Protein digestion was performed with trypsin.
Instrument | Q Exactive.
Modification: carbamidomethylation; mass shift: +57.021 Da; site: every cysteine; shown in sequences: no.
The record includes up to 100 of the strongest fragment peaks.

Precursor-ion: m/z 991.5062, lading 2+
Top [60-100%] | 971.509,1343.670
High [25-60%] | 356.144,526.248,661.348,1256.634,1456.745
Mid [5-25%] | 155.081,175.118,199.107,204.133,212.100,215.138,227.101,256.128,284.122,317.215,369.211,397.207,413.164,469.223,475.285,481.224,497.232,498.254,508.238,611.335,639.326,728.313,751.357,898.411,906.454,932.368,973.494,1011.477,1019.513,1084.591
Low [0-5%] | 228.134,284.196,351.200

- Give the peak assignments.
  {"y(2) +GK": 204.133, "y(3) +L": 317.215, "y(5) +SA": 475.285, "y(7) +GE": 661.348, "y(10) +PNV": 971.509, "y(11) +I": 1084.591, "y(13) +GD": 1256.634, "y(14) +S": 1343.670, "y(15) +I": 1456.745, "y(18)^2 +PEE": 906.454, "b(4)": 397.207, "b(5) +E": 526.248, "b(6) +I": 639.326, "b(9) +SGD": 898.411, "b(10) +I": 1011.477, "b(5)-H2O": 508.238, "a(4)": 369.211, "a(5)": 498.254, "a(6)": 611.335, "int. GP": 155.081, "int. PE-CO": 199.107, "int. PN": 212.100, "int. PE": 227.101, "int. GPE": 284.122, "int. PEE": 356.144, "int. GPEE": 413.164, "int. PEEI": 469.223, "int. PNVGE": 497.232}

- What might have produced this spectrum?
  1) LGPEEISGDIPNVGESALGK (confident, 99%)

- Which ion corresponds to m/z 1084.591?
  m/z 1084.591 is labelled y(11), which refers to the last 11 residues (IPNVGESALGK), charge 1+.